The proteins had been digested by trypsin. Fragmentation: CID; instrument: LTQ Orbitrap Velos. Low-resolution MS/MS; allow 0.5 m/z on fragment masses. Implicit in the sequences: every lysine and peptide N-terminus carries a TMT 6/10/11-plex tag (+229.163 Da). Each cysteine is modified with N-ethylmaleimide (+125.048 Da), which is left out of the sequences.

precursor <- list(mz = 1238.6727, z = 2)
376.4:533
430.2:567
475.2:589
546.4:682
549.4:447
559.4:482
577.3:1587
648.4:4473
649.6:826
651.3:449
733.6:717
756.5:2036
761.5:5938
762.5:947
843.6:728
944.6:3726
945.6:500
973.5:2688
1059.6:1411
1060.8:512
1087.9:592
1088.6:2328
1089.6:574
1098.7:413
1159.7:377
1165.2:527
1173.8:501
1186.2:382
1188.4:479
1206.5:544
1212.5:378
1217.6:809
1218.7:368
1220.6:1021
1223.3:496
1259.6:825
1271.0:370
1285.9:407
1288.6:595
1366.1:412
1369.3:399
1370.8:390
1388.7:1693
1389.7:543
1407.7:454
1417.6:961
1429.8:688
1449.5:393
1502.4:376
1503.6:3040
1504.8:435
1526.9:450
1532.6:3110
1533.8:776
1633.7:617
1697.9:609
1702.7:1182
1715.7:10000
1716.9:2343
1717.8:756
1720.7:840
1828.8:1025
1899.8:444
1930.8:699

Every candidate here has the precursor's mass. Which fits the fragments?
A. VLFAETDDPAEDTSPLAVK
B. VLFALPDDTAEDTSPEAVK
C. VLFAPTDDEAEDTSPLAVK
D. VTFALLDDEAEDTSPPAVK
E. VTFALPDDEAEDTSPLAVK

The answer is E, VTFALPDDEAEDTSPLAVK. A count of matched b and y ions gives 16 for A, 5 for B, 20 for C, 11 for D and 27 for E.

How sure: 99%
Peak assignments: y1 (376.4), b2 (430.2), y2 (475.2), y3 (546.4), a3 (549.4), b3-18 (559.4), b3 (577.3), b4 (648.4), b4 M+1 (649.6), y5 (756.5), b5 (761.5), b5 M+1 (762.5), y6 (843.6), y7 (944.6), b7 (973.5), y8 (1059.6), y8 M+1 (1060.8), b8 (1088.6), b8 M+1 (1089.6), b9 (1217.6), b9 M+1 (1218.7), y10 (1259.6), b10 (1288.6), y11-18 (1370.8), y11 (1388.7), b11 (1417.6), y12 (1503.6), b12 (1532.6), b12 M+1 (1533.8), b13 (1633.7), y14-18 (1697.9), b14-18 (1702.7), y14 (1715.7), y14 M+1 (1716.9), b14 (1720.7), y15 (1828.8), y16 (1899.8), b16 (1930.8)